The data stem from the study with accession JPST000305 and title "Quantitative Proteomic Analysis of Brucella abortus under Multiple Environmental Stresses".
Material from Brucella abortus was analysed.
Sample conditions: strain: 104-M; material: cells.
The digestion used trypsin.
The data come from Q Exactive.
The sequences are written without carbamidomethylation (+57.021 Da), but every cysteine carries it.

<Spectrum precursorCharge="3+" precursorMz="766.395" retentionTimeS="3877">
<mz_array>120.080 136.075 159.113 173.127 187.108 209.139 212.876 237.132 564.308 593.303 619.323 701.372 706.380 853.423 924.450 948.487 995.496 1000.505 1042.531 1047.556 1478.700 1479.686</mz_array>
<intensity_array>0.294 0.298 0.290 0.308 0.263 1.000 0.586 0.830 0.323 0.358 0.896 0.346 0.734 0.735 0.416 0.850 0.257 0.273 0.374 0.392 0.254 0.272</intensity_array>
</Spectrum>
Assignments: y4 (564.308), y5 +H (701.372), y9 (1042.531), y13 (1478.700), b2 +HV (237.132), b5 +EVQ (593.303), b6 +I (706.380), a2 (209.139), imm. F (120.080), imm. Y (136.075)
Proposed peptide: HVEVQILGDTYGNAVHLFER (confidence 90%)
Modified residues: none
Theoretical neutral mass: 2296.1600 Da
Bonds covered: 7 of 19
Order not shown by the fragments: H1-V2, E3-Q5, G8-Y11, G12-V15, L17-R20